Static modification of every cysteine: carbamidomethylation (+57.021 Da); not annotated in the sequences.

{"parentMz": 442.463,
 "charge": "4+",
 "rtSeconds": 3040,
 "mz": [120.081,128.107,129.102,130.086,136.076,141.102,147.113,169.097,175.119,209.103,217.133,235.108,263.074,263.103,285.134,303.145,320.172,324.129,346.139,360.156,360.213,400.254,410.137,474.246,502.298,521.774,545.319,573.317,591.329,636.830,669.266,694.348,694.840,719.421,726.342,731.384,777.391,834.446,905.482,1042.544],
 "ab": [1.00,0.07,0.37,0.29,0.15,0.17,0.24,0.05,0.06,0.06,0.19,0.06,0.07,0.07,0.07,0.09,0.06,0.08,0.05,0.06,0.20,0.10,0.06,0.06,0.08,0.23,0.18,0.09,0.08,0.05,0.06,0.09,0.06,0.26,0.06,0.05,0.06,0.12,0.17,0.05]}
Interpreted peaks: 147.113 y1 +K, 400.254 y4 +PGV, 719.421 y6 +YR, 360.213 y6^2, 834.446 y7 +D, 905.482 y8 +A, 1042.544 y9 +H, 521.774 y9^2, 726.342 y12^2 +DM[+15.9949]F, 169.097 b2 +AP, 129.102 y1-H2O, 130.086 y1-NH3, 141.102 a2, 209.103 internal HA, 235.108 internal FD-CO, 263.103 internal FD, 285.134 internal FH, 320.172 internal YR, 324.129 internal HAD, 360.156 internal PFD, 410.137 internal FDM[+15.9949], 474.246 internal YRPG, 120.081 F immonium, 136.076 Y immonium
Candidate peptides: {"APFDM[+15.9949]FHADYRPGVK": "confident, 99%"}
Theoretical neutral mass: 1765.8246 Da | Share of listed intensity explained: 76% | Bond coverage: 8 of 14 | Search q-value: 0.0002 | Protein match: Chaperone protein HtpG (htpG, P61188) | Location: 296-310 | Organism: Treponema denticola | Measured neutral mass: 1765.823 Da | Residues the ladder does not order: A1-P2, D4-F6, Y10-R11, P12-V14

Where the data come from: The origin of the sample is Treponema denticola ATCC 35405. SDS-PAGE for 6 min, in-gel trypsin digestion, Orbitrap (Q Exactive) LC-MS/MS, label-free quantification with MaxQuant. Sample details: strain: ATCC 35405. The digesting enzyme was trypsin. Run on Q Exactive.